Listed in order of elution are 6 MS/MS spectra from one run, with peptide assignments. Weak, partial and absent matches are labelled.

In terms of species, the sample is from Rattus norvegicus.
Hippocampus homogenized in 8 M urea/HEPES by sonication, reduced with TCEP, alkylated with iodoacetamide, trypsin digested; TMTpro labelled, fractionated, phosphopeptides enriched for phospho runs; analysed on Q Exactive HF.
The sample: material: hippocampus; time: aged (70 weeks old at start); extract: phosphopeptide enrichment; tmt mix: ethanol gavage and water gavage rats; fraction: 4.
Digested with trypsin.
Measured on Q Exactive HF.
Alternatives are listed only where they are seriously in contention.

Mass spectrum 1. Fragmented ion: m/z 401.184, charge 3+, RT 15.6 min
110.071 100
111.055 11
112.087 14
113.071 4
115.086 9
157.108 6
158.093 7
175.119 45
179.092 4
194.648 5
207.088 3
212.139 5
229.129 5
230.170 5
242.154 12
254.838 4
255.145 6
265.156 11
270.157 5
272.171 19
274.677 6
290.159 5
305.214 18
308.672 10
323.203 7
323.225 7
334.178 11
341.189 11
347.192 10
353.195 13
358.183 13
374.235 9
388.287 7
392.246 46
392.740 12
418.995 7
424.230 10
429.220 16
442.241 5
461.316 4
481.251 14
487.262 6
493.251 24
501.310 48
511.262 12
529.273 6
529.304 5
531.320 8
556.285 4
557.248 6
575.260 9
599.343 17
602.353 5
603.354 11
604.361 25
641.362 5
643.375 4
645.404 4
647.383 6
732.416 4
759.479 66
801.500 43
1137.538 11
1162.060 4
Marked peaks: imm(H) 110.071; imm(R-NH3) 112.087; y1-H2O 157.108; y1-NH3 158.093; y1 175.119; y2-NH3 255.145; b2^2+ 265.156; y2 272.171; cleaved tag 305.214; b3^2+ 308.672; b1 392.246; a2 501.310; b2 529.304; y5-H3PO4 575.260
Suggested sequence: [TMTpro]-SHSS[Phospho]M[Oxidation]PR
Estimated confidence: tentative, 55%
Runners-up: [TMTpro]-SHS[Phospho]SM[Oxidation]PR - tentative, 40%
Positional isomers that this scan does not fully resolve.

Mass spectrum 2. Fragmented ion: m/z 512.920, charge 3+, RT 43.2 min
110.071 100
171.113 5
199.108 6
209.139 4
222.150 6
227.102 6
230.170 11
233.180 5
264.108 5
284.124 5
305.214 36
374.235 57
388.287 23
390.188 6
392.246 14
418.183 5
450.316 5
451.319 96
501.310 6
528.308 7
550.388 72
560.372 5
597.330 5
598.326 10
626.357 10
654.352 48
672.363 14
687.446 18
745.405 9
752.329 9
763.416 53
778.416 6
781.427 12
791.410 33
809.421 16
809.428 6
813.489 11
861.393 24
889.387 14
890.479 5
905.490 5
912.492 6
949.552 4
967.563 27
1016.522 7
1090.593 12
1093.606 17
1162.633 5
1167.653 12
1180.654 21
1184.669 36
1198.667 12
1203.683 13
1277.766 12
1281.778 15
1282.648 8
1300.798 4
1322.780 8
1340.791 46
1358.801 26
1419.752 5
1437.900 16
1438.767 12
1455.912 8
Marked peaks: imm(H) 110.071; cleaved tag 305.214; y1 451.319; b3-H3PO4 528.308; y2 550.388; y3 687.446; b5-H3PO4 752.329; y5-H3PO4 813.489; b6-H3PO4 889.387; y7-H3PO4 967.563
Suggested sequence: [TMTpro]-S[Phospho]PGS[Phospho]GHVK[TMTpro]
Estimated confidence: confident, 99%

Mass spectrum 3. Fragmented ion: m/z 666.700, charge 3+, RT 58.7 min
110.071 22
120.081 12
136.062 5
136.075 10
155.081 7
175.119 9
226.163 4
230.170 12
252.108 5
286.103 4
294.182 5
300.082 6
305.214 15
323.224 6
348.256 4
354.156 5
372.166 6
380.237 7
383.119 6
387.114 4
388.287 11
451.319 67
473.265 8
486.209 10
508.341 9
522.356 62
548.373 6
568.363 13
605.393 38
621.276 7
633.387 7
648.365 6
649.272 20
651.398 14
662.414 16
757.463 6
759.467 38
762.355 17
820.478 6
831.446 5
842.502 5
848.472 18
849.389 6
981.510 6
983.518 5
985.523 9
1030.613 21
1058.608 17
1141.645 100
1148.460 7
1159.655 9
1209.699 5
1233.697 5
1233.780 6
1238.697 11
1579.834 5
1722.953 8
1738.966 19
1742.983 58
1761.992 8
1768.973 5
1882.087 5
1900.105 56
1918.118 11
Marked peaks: y1^2+ 226.163; cleaved tag 305.214; y5^2+ 380.237; y1 451.319; b5^2+ 473.265; y2 508.341; y3 605.393; b9-H3PO4^2+ 648.365; y4 662.414; y5 759.467; a4 820.478; b4-NH3 831.446; y6-H3PO4 842.502; b4 848.472; a6 1030.613; b6 1058.608; b7-H3PO4 1141.645; b8-H3PO4 1238.697
Suggested sequence: [TMTpro]-RQVC[Carbamidomethyl]PLT[Phospho]PGPGK[TMTpro]
Estimated confidence: confident, 99%

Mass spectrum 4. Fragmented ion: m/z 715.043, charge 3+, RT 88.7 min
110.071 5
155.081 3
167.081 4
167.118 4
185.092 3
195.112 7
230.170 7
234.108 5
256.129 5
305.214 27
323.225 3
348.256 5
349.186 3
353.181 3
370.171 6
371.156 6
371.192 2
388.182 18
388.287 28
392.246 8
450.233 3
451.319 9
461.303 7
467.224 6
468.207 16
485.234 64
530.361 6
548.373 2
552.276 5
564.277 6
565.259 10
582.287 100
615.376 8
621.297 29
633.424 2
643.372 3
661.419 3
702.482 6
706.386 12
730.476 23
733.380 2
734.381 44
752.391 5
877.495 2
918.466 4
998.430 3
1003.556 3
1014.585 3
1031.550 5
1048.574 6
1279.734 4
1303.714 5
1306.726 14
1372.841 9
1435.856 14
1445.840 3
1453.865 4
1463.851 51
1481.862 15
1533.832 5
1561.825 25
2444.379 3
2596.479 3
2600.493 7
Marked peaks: int PG 155.081; int PP-CO 167.118; int PP 195.112; y2 234.108; int PGT 256.129; cleaved tag 305.214; int PPPG 349.186; int PPGT 353.181; y4-H2O 370.171; y4-NH3 371.156; y4 388.182; b1 392.246; int PPPGT 450.233; y5-H2O 467.224; y5-NH3 468.207; y5 485.234; int K[TMTpro]P 530.361; b2 552.276; y6-H2O 564.277; y6-NH3 565.259; y6 582.287; b3-H2O 621.297; b4-H2O 734.381; b4 752.391; b6-H3PO4 918.466; b6-H2O 998.430; y7 1014.585; b7-H3PO4 1031.550; b8-H3PO4 1463.851; a8 1533.832; b8 1561.825
Suggested sequence: [TMTpro]-SC[Carbamidomethyl]SIPS[Phospho]IK[TMTpro]PPPGTN
Estimated confidence: tentative, 60%
Runners-up: [TMTpro]-SC[Carbamidomethyl]S[Phospho]IPSIK[TMTpro]PPPGTN - doubtful, 35%
Positional isomers that this scan does not fully resolve.

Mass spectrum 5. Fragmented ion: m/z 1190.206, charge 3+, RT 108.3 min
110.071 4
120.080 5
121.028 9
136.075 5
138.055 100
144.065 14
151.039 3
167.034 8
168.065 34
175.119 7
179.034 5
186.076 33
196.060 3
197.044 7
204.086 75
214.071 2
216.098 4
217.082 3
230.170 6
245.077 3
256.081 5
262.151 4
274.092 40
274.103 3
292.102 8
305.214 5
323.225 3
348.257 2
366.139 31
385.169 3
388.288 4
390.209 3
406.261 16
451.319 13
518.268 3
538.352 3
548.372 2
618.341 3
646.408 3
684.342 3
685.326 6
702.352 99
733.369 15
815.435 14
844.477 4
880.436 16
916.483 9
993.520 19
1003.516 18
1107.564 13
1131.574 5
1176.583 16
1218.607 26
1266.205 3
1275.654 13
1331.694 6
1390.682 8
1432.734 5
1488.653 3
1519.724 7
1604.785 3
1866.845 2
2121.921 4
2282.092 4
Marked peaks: imm(F) 120.080; y1 175.119; int SQ 216.098; int DT 217.082; int DE 245.077; y2 262.151; int DTG 274.103; cleaved tag 305.214; y3 390.209; b1 406.261; y4 518.268; b3 618.341; y6-H2O 684.342; y6-NH3 685.326; y6 702.352; b4 733.369; y7 815.435; b5 880.436; y8 916.483; b6 993.520; y9 1003.516; b7 1107.564; y10 1131.574; b8-H3PO4 1176.583; y11 1218.607; b9-H3PO4 1275.654; y12 1331.694; b10-H3PO4 1390.682; y13 1432.734; b10 1488.653; b11-H3PO4 1519.724; y15 1604.785; b14-H3PO4 1866.845
Suggested sequence: [TMTpro]-TPDDFLNS[Phospho]VDEMDTGDTISQSTLPSQQSR
Estimated confidence: confident, 99%

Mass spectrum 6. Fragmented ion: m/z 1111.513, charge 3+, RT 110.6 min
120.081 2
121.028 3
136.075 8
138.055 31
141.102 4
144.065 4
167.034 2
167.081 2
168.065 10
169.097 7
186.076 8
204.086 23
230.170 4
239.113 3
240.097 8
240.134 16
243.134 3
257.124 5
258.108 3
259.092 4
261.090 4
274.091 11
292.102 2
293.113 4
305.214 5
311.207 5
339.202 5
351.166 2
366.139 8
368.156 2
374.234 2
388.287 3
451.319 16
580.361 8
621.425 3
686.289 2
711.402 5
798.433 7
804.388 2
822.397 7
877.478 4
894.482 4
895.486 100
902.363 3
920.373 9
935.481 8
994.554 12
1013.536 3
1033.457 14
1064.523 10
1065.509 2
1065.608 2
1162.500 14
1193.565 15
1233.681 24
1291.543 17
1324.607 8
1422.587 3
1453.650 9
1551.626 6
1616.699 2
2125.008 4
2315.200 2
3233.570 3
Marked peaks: imm(Y) 136.075; int PA-CO 141.102; int PA 169.097; int EQ-H2O 240.097; int PAA 240.134; int EL 243.134; int QQ 257.124; int EQ 258.108; int EE 259.092; int EM 261.090; int EY 293.113; cleaved tag 305.214; int PAAV 339.202; y1 451.319; y2 580.361; b3-H2O 686.289; y3 711.402; y4 798.433; b5-H3PO4 822.397; y5-H2O 877.478; y5 895.486; b5-H2O 902.363; b5 920.373; b6-H3PO4 935.481; y6 994.554; b6 1033.457; b7-H3PO4 1064.523; b7 1162.500; b8-H3PO4 1193.565; y9 1233.681; b8 1291.543; b9-H3PO4 1324.607; b9 1422.587; b10-H3PO4 1453.650; b10 1551.626; b11-H3PO4 1616.699
Suggested sequence: [TMTpro]-S[Phospho]MTSELEEMEYEQQPAAVPSMEK[TMTpro]
Estimated confidence: fairly confident, 85%
Runners-up: [TMTpro]-SMT[Phospho]SELEEMEYEQQPAAVPSMEK[TMTpro] - doubtful, 10%
Positional isomers that this scan does not fully resolve.